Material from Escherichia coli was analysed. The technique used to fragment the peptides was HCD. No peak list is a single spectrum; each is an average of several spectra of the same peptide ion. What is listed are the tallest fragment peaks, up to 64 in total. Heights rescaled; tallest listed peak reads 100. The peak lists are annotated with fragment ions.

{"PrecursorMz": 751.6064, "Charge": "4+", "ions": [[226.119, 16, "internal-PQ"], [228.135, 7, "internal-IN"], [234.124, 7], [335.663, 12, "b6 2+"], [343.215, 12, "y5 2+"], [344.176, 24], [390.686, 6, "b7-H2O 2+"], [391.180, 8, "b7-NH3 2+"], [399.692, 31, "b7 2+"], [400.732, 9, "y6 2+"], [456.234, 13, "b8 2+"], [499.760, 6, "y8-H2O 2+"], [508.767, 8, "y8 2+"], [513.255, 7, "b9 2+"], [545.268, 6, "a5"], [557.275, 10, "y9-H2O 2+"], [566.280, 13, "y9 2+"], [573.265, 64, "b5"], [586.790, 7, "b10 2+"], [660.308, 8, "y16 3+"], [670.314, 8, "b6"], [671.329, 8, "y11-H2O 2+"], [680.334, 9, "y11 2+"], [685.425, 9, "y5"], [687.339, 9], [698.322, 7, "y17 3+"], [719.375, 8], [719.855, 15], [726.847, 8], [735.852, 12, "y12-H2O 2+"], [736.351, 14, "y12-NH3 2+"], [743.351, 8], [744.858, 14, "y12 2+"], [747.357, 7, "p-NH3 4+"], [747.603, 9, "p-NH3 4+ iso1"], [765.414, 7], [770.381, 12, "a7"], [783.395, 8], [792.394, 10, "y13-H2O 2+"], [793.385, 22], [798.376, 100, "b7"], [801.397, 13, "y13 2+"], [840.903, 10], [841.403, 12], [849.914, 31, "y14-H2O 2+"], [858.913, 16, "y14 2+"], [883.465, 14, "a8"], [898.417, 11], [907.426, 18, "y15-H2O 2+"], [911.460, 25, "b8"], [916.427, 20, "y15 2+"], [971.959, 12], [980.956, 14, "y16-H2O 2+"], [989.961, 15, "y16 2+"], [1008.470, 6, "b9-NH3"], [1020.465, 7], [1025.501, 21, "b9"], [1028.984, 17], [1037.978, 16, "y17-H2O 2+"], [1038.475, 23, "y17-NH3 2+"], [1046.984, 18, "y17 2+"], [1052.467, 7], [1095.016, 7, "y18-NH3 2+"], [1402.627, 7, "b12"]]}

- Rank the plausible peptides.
  TERGEPQINFDDIELDDTDDRRPTR (prob. 0.99)

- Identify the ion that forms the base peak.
  What appears at m/z 798.376 is b7, namely the first 7 residues (TERGEPQ), charge 1+.

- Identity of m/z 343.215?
  The ion at m/z 343.215 is y5 2+, corresponding to the last 5 residues (RRPTR), charge 2+.